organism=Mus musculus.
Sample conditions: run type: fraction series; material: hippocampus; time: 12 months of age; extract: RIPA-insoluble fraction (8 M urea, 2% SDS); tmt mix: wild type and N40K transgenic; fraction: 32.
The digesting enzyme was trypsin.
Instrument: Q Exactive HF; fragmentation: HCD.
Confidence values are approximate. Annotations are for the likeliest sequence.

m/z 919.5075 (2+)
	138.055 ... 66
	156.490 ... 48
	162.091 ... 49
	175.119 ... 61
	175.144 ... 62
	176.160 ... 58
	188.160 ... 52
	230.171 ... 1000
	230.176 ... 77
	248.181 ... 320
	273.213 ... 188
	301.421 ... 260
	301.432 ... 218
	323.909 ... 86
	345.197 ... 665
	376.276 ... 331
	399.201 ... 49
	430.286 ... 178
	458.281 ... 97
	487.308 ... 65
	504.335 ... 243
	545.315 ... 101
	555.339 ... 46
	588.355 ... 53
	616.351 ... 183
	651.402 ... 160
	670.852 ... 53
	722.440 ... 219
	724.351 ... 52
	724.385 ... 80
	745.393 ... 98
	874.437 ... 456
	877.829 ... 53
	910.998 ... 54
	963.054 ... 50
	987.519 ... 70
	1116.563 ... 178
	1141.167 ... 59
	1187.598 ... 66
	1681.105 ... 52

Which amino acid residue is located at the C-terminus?
Lysine (K)

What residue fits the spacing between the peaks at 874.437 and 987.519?
That is a gap of 113.082, so it matches leucine or isoleucine (L/I) (residue mass 113.084).

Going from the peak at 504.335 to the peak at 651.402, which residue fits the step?
Delta = 147.067; match: phenylalanine (F) (residue mass 147.068).

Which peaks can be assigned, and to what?
376.276 [y1+ +K(+229.16)], 504.335 [y2+ +Q], 651.402 [y3+ +F], 722.440 [y4+ +A], 345.197 [b1+ +(+229.16)-D], 458.281 [b2+ +L], 545.315 [b3+ +S], 616.351 [b4+ +A], 745.393 [b5+ +E], 874.437 [b6+ +E], 987.519 [b7+ +L], 1116.563 [b8+ +E], 1187.598 [b9+ +A], 487.308 [y2-NH3+], 430.286 [a2+], 588.355 [a4+], 230.171 [tag ion]

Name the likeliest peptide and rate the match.
(+229.16)-DLSAEELEAFQK(+229.16) (99%)

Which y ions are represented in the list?
y1, y2, y3 and y4.